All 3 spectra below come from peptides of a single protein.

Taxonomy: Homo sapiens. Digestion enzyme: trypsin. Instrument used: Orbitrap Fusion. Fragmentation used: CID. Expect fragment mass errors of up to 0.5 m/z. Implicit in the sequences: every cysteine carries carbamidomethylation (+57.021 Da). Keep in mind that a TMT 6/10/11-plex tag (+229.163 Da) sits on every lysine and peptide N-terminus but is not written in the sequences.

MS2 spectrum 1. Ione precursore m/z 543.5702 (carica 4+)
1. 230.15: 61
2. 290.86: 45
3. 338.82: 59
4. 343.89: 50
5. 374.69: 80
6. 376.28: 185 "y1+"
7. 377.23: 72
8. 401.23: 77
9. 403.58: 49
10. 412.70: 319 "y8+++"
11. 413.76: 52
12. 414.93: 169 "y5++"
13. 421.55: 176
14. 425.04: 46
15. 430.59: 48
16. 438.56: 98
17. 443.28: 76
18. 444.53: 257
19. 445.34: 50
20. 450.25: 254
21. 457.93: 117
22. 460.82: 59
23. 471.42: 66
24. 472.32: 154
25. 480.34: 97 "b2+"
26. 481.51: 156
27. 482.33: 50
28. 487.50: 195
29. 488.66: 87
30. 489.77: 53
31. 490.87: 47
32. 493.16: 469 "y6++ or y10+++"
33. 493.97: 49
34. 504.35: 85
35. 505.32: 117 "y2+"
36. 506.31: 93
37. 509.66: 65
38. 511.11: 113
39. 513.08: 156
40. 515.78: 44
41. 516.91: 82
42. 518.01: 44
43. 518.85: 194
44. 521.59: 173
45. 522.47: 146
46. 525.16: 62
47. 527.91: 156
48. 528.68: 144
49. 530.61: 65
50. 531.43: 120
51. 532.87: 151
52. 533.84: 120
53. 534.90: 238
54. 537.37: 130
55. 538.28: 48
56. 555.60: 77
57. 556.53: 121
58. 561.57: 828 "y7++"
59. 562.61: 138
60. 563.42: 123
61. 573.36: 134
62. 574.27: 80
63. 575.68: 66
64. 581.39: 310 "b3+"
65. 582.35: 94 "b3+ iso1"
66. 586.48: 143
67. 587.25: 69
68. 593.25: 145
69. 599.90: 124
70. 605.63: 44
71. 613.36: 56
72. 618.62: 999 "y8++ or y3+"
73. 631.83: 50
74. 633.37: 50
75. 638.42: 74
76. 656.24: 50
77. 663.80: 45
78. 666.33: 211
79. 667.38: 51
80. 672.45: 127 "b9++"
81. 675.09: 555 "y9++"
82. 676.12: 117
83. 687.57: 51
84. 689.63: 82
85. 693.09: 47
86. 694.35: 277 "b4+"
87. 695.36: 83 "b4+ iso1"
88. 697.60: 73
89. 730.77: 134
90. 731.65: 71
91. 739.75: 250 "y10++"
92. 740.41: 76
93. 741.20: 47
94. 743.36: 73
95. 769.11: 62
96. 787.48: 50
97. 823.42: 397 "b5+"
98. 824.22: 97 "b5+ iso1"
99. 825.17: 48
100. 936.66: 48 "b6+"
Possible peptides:
1) SYTIEINHRPLLEK - 0.99

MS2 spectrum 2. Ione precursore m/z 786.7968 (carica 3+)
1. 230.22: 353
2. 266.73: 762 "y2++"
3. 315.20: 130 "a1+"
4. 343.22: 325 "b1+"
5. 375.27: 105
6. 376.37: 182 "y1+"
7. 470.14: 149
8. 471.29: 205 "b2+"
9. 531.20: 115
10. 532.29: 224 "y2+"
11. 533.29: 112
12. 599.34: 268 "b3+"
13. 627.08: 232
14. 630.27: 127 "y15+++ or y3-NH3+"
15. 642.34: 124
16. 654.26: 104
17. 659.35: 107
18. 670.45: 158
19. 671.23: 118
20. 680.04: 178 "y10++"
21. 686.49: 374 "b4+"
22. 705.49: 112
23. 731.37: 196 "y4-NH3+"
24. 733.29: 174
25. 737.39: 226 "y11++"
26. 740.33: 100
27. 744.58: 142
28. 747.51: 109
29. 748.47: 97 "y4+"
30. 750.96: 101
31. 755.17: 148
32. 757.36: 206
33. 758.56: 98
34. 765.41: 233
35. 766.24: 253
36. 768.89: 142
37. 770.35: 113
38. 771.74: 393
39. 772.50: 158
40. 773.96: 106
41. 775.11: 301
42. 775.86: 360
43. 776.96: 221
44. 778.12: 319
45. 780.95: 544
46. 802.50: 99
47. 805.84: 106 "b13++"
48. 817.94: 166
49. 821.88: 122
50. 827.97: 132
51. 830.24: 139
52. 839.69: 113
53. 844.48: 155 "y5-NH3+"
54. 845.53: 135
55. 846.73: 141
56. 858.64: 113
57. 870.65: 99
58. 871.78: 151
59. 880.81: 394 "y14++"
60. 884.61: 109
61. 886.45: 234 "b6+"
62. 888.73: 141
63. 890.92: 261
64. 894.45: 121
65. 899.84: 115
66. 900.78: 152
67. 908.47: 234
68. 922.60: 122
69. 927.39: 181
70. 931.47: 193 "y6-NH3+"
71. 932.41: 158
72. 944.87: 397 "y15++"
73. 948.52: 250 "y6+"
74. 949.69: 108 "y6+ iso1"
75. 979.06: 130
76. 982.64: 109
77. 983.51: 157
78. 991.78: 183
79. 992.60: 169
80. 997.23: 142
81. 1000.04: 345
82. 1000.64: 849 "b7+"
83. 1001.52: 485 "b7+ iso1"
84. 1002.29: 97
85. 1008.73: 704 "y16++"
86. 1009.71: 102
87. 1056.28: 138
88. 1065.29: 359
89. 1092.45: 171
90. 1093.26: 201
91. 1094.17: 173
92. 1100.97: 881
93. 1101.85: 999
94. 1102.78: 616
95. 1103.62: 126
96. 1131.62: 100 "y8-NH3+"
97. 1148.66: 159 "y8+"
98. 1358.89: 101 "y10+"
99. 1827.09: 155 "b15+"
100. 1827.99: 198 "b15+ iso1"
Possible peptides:
1) IQQSLSNPLSISLTDRK - 0.99

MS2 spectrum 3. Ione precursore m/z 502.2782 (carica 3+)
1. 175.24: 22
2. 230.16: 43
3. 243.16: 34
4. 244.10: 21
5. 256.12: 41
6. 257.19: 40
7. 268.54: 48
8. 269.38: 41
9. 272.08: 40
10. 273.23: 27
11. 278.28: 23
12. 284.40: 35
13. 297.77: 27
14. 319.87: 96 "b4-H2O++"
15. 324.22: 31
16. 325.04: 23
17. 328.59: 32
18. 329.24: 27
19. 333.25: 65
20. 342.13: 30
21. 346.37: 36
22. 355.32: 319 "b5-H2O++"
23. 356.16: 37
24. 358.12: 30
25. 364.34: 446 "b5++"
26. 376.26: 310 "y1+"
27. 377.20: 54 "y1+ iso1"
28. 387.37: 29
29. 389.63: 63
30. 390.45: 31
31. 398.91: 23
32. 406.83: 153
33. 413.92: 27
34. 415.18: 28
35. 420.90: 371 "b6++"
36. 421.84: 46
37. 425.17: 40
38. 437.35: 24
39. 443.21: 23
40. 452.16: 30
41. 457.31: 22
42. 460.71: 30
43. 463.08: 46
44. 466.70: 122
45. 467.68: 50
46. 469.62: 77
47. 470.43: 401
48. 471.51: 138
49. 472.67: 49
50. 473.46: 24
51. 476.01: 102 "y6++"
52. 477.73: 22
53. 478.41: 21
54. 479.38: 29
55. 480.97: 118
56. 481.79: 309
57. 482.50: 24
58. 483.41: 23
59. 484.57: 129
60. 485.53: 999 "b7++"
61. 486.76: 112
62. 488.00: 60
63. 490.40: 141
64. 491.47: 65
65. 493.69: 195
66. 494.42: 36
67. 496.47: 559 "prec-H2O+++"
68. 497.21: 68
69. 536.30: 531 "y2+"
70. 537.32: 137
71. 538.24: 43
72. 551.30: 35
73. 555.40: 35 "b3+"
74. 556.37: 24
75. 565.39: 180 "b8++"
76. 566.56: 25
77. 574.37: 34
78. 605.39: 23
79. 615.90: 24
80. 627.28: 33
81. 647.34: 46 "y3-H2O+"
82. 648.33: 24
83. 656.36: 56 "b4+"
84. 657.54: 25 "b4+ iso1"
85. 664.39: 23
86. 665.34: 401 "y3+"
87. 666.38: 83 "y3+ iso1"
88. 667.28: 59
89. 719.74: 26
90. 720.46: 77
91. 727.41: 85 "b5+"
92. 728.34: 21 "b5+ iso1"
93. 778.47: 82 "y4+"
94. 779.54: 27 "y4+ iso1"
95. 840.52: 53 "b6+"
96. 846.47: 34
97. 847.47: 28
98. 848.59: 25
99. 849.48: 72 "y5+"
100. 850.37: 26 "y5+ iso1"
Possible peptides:
1) SHTTALECK - 0.99

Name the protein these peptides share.
Outer kinetochore KNL1 complex subunit KNL1 (KNL1, Q8NG31).